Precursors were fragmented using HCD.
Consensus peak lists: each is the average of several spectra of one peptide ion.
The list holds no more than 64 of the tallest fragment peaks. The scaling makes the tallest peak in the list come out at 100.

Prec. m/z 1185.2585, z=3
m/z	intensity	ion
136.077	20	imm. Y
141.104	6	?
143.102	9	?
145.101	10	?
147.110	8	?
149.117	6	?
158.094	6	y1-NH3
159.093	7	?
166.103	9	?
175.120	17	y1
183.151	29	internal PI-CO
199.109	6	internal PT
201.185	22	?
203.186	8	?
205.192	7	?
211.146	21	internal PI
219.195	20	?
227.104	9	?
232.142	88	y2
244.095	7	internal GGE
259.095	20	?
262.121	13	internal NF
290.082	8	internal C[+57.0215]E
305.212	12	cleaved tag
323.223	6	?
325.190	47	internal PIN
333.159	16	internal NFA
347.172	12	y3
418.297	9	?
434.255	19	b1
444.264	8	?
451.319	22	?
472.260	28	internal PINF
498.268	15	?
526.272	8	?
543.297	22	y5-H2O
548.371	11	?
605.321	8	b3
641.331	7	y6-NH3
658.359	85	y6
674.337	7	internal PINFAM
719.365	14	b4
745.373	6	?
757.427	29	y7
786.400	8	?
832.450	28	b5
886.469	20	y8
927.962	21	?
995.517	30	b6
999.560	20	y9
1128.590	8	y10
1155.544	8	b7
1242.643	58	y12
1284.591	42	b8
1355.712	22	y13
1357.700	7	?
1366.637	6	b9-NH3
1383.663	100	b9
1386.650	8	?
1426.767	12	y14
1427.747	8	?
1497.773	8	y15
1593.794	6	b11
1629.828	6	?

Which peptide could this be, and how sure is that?
* [+304.2054]-EGNNLYC[+57.0215]EVPINFAMAALGGEIEVPTLDGR (0.99)

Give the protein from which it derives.
Chaperone protein DnaJ (dnaJ, P08622), residues 259 to 288.

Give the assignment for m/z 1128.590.
m/z 1128.590: y10, the last 10 residues (EIEVPTLDGR), charge 1+.

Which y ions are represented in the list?
y1, y2, y3, y6, y7, y8, y9, y10, y12, y13, y14 and y15.

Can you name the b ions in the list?
b1, b3, b4, b5, b6, b7, b8, b9 and b11.